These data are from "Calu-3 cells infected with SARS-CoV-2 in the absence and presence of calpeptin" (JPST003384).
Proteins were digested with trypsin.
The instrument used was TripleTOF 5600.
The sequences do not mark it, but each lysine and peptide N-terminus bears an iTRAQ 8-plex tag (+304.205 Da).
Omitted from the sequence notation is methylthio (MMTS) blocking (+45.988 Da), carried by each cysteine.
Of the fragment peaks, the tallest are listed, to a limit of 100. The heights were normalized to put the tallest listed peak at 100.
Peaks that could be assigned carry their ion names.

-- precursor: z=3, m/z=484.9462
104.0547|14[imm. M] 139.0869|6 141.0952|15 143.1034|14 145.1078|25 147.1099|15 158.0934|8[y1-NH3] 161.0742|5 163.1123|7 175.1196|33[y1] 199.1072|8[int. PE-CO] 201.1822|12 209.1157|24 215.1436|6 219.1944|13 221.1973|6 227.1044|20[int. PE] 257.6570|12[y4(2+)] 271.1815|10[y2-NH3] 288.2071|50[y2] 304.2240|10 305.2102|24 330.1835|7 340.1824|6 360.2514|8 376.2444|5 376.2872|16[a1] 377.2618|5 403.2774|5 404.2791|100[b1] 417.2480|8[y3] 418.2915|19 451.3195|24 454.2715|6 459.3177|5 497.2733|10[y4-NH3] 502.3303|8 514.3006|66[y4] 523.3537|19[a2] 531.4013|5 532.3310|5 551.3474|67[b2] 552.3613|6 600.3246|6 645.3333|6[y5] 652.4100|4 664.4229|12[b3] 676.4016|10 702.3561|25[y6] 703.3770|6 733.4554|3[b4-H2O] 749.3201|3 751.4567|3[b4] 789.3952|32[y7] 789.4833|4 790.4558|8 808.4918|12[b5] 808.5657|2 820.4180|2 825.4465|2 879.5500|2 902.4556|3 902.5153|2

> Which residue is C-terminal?
It is arginine (R).

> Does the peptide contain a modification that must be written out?
None.

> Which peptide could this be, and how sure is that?
* VFLSGMPELR [0.99]

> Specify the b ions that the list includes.
b1, b2, b3, b4 and b5.

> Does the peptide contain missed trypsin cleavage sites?
Zero missed sites.